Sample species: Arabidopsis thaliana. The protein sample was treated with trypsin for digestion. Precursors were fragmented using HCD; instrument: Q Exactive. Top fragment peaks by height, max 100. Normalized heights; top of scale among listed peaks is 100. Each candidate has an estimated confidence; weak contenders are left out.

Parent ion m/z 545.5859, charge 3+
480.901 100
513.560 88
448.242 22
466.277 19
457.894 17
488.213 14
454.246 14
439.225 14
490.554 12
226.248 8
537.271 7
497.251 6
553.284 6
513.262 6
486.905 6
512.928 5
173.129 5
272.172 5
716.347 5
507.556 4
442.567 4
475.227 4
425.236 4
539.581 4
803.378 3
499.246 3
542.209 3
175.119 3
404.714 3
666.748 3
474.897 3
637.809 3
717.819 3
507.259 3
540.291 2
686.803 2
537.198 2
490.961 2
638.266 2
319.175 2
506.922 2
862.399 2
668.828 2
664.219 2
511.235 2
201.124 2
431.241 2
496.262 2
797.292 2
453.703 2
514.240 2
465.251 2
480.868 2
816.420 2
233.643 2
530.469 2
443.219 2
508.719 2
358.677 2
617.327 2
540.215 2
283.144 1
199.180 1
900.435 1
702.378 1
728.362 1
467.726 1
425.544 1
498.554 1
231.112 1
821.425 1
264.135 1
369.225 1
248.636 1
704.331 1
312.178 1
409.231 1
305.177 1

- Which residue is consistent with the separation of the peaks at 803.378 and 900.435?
  The residue mass of proline (P) is 97.053, which matches the gap of 97.057.

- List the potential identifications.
  SLNRS(ph)PPSYGSHPR (confidence 0.99)

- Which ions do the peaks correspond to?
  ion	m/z
y1	175.119
y2	272.172
y3	409.231
y4	496.262
y4++	248.636
y5	553.284
y6	716.347
y6++	358.677
y7	803.378
y8	900.435
y9++	499.246
y12++	717.819
b2	201.124
b5	638.266
y12-H3PO4++	668.828
b4-NH3	454.246
b5-H3PO4	540.291
b6-H3PO4++	319.175
b8-H3PO4	821.425
a2	173.129
parent-H3PO4+++	512.928
parent-H2O+++	539.581
parent-H3PO4+++ 13C	513.262

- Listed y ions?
  y1, y2, y3, y4, y5, y6, y7, y8, y9 and y12.

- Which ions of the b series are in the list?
  b2 and b5.

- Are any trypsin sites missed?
  Yes, 1: after R4.

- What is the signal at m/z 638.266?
  For m/z 638.266, the assignment is b5: the first 5 residues (SLNRS), charge 1+.